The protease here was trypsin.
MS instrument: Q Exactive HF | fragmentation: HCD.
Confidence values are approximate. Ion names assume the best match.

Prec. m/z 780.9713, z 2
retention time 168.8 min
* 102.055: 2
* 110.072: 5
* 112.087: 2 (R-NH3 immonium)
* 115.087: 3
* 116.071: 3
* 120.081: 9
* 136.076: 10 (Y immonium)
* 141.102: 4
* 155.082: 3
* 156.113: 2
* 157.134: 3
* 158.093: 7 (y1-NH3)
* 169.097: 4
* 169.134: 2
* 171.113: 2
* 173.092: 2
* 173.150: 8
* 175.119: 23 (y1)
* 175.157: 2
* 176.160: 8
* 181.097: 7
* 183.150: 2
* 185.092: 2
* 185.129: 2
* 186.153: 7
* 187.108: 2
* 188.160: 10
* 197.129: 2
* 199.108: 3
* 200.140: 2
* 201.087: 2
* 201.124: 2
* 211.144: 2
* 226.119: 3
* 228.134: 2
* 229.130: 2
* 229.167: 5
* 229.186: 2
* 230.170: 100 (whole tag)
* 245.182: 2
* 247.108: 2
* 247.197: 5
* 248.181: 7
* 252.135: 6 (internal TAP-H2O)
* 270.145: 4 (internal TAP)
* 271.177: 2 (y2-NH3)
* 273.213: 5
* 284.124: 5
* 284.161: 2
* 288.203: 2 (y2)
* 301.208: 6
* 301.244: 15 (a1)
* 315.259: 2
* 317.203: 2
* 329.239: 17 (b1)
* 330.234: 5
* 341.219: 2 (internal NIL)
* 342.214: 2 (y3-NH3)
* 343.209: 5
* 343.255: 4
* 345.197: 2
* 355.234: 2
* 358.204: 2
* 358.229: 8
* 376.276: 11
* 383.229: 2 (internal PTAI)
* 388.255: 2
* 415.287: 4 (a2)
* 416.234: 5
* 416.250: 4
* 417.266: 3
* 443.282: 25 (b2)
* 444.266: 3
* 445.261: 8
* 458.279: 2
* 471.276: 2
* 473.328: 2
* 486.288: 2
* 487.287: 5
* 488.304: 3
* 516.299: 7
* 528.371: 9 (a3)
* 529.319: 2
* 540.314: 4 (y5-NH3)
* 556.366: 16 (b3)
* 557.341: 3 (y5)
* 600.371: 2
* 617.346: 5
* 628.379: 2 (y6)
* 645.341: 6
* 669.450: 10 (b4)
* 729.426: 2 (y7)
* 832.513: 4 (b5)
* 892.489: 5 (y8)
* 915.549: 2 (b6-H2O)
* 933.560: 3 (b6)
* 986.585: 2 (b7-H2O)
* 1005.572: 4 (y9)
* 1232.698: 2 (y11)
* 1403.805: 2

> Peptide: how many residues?
12 residues in total.

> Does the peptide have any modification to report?
Affirmative: a TMT 6/10/11-plex tag on the N-terminus.

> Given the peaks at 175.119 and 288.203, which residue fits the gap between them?
With a residue mass of 113.084, leucine or isoleucine (L/I) matches the gap of 113.084.

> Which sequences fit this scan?
* (tmt)-VNILYTAPTAIR | 99%

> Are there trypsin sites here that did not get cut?
None.

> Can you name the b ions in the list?
b1, b2, b3, b4, b5 and b6.

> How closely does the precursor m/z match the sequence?
Calc. m/z 780.9692, error +2.7 ppm.